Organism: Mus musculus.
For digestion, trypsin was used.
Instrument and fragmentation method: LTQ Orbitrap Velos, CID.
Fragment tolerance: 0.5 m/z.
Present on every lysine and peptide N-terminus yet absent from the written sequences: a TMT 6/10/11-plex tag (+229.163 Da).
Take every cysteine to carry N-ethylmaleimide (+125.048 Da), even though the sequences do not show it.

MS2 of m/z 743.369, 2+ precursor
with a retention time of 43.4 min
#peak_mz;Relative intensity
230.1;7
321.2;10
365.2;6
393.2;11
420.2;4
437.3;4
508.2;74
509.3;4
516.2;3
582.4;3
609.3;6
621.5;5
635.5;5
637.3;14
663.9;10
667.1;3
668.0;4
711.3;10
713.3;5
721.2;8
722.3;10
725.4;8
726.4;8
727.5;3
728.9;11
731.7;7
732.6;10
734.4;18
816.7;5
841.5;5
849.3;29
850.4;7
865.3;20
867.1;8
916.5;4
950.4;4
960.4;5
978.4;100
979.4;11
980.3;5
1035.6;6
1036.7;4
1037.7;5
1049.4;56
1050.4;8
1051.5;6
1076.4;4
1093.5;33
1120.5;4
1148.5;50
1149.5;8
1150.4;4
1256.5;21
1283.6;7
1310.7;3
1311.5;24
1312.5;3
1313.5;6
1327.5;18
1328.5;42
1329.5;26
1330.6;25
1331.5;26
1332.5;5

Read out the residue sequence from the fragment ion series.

The precursor at m/z 743.369, charge 2+, has a neutral mass of 1484.723 Da.

y-ion series, C-terminus onward, starting at 19.018 (water plus a proton):
y(n) 437.3: +418.3 = a stretch of undetermined residues
y(n) 621.5: +184.2 = a gap, perhaps A + L/I, or P + S
y(n) 849.3: +227.8 = C(+125.05)
y(n) 978.4: +129.1 = E
y(n) 1093.5: +115.1 = D
Delta mass, final y ion to intact peptide (MH+): 392.2 = Y with the terminal +229.16

b ions, from the N-terminus, starting at a proton (1.007):
b1 393.2: +392.2 = Y with the terminal +229.16
b3 637.3: +244.1 = a gap, perhaps D + E, or F + P, or L/I + M, or M(+15.99) + P
b4 865.3: +228.0 = C(+125.05)
b6 1049.4: +184.1 = a gap, perhaps A + L/I, or P + S
b7 1148.5: +99.1 = V
b8 1311.5: +163.0 = Y
MH+ less water exceeds the last b ion by 156.2, corresponding to R

From these steps alone: YDEC[184.1 Da]VYR.

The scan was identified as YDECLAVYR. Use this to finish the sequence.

- LA: calculated 184.121, observed 184.1
Its calculated mass is 1484.717 Da, and the precursor gives 1484.723.

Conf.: 99%
Fragment assignments: a(1) at 365.2 | b(1) at 393.2 | y(3)-NH3 at 420.2 | y(3) at 437.3 | y(4) or b(2) at 508.2 | a(3) at 609.3 | y(5) at 621.5 | b(3) at 637.3 | parent-H2O 2+ at 734.4 | y(6) at 849.3 | y(6) M+1 at 850.4 | b(4) at 865.3 | a(5) at 950.4 | y(7) at 978.4 | y(7) M+1 at 979.4 | b(6) at 1049.4 | b(6) M+1 at 1050.4 | y(8)-NH3 at 1076.4 | y(8) at 1093.5 | a(7) at 1120.5 | b(7) at 1148.5 | b(7) M+1 at 1149.5 | a(8) at 1283.6 | b(8) at 1311.5 | b(8) M+1 at 1312.5